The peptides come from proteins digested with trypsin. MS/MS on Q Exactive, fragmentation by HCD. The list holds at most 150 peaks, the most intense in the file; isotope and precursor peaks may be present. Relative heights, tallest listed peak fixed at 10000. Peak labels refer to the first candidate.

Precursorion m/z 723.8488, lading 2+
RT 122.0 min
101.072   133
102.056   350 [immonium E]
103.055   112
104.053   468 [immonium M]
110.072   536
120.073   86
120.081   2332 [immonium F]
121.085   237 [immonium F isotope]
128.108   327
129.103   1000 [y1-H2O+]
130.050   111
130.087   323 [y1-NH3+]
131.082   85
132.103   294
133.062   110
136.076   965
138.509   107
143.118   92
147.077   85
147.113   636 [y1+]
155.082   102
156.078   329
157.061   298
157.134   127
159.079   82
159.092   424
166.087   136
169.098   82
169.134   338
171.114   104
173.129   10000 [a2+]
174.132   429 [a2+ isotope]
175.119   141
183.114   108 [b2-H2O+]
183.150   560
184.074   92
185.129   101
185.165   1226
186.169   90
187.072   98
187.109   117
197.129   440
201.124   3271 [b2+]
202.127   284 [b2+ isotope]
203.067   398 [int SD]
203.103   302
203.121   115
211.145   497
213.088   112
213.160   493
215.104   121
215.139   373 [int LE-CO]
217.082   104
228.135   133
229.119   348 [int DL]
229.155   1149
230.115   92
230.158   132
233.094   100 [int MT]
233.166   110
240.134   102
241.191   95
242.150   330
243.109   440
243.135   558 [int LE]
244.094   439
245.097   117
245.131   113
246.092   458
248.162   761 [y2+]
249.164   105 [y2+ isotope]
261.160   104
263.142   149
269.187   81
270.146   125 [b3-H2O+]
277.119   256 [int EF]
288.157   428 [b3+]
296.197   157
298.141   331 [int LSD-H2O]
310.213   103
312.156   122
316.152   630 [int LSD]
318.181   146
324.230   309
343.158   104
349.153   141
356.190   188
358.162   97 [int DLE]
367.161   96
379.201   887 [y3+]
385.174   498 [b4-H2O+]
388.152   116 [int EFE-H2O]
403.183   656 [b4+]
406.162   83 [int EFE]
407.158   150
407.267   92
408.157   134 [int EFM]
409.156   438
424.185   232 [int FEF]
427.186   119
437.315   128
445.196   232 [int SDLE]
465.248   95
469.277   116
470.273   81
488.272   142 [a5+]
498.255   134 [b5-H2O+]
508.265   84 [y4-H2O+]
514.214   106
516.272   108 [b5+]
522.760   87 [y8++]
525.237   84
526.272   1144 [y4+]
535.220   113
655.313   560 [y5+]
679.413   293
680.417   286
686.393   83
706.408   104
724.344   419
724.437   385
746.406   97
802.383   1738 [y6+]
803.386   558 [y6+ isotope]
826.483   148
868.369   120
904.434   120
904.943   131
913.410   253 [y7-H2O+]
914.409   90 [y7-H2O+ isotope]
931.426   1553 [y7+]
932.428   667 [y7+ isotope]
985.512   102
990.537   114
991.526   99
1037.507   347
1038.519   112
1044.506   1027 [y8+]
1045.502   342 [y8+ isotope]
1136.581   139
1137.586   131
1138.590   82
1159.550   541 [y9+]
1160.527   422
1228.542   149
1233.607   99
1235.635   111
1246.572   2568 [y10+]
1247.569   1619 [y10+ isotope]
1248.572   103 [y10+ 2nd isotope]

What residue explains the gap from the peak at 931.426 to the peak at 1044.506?
The distance between the peaks is 113.080, which fits the residue mass of leucine or isoleucine (L/I), 113.084.

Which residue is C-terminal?
Lysine, K.

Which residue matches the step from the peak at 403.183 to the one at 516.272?
The step is 113.089; leucine or isoleucine (L/I) has residue mass 113.084 and matches it.

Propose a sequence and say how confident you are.
SLSDLEFEFMTK (near certain)